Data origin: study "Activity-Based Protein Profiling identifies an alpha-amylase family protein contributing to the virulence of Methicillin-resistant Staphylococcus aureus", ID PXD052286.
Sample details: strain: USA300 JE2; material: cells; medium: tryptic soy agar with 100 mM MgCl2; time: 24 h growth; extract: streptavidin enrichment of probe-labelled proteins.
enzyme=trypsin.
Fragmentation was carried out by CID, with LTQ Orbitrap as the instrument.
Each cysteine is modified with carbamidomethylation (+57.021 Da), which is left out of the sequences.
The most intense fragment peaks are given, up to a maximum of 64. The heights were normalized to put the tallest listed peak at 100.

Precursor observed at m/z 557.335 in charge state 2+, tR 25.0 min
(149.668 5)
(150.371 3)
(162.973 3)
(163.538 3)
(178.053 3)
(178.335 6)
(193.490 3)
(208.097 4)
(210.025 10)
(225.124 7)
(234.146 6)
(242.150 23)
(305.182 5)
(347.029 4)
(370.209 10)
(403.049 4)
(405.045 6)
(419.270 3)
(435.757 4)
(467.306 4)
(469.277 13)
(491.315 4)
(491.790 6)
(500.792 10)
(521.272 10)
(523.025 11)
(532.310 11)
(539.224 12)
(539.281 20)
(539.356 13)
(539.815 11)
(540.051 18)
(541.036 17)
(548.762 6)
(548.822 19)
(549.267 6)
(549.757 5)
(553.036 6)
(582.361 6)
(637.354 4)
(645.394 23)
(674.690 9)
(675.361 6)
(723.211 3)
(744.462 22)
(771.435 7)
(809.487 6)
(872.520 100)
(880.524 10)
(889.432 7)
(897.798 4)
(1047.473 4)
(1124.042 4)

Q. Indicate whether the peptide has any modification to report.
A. Nope.

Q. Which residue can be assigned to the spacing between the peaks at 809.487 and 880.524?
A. Gap of 71.037 observed, consistent with residue mass 71.037 for alanine (A).

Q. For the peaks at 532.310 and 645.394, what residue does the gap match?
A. Observed difference: 113.084. Matching residue: leucine or isoleucine (L/I). Residue mass: 113.084.

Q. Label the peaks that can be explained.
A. b2-NH3 = 225.12, y2 = 234.15, b2 = 242.15, y3 = 305.18, b3 = 370.21, b4 = 469.28, y9-H2O^2 = 491.79, y9^2 = 500.79, y5 = 532.31, prec-NH3^2 = 548.82, b5 = 582.36, y6 = 645.39, y7 = 744.46, b7 = 809.49, y8 = 872.52, b8 = 880.52

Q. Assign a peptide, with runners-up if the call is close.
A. IQQVLNIASK [0.99]

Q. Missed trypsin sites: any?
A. Missed sites: 0.